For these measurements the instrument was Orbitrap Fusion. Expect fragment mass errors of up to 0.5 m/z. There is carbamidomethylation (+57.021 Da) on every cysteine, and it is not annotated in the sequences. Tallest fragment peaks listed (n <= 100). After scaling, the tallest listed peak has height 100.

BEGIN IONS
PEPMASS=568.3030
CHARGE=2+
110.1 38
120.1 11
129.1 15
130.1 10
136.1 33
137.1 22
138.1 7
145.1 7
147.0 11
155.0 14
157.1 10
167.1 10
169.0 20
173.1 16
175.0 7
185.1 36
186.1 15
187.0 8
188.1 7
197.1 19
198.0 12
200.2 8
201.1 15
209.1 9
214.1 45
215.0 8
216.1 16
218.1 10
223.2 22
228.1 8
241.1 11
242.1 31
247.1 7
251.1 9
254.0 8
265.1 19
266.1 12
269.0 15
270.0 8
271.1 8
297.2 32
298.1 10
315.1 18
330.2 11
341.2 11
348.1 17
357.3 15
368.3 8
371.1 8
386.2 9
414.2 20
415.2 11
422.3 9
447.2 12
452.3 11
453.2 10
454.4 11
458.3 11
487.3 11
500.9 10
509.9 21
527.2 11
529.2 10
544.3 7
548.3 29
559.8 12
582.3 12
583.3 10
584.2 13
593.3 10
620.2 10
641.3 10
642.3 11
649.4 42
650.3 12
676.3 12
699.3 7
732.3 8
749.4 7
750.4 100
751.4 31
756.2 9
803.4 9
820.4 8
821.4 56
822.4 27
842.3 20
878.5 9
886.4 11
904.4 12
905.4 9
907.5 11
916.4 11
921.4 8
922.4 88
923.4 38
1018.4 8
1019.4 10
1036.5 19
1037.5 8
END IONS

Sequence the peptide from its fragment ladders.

The precursor has m/z 568.3030 and charge 2+, which gives a neutral mass of 1134.591 Da.

y series, read from the C-terminus, starting from water plus a proton (19.018):
y 185.1: +166.1 = unidentified residues
y 348.1: +163.0 = Y
y 447.2: +99.1 = V
y 548.3: +101.1 = T
y 649.4: +101.1 = T
y 750.4: +101.0 = T
y 821.4: +71.0 = A
y 922.4: +101.0 = T
y 1036.5: +114.1 = N
Last y ion to whole peptide (MH+): 99.1 = V

b series, N-terminal residue first, counted from a proton (1.007):
b2 214.1: +213.1 = a gap that may be G + R, or N + V (this step gives no order)
b3 315.1: +101.0 = T
b4 386.2: +71.1 = A

Sequence with mass gaps: VNTATTTVY[166.1 Da].

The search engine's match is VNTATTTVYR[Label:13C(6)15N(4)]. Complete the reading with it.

R[Label:13C(6)15N(4)] weighs 166.109, for the gap of 166.1.
Peptide mass: 1134.591 Da (calculated).

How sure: 0.99
Identified fragments: y1 +R[Label:13C(6)15N(4)] at 185.1, y2 +Y at 348.1, y3 +V at 447.2, y4 +T at 548.3, y5 +T at 649.4, y6 +T at 750.4, y7 +A at 821.4, y8 +T at 922.4, y9 +N at 1036.5, b2 +VN at 214.1, b3 +T at 315.1, b4 +A at 386.2, y1-H2O at 167.1, y2-H2O at 330.2, y7-H2O at 803.4, y8-H2O at 904.4, y9-H2O at 1018.4, y9-NH3 at 1019.4, b2-NH3 at 197.1, b3-H2O at 297.2, immonium Y at 136.1, y5 13C at 650.3, y6 13C at 751.4, y7 13C at 822.4, y8 13C at 923.4, y9 13C at 1037.5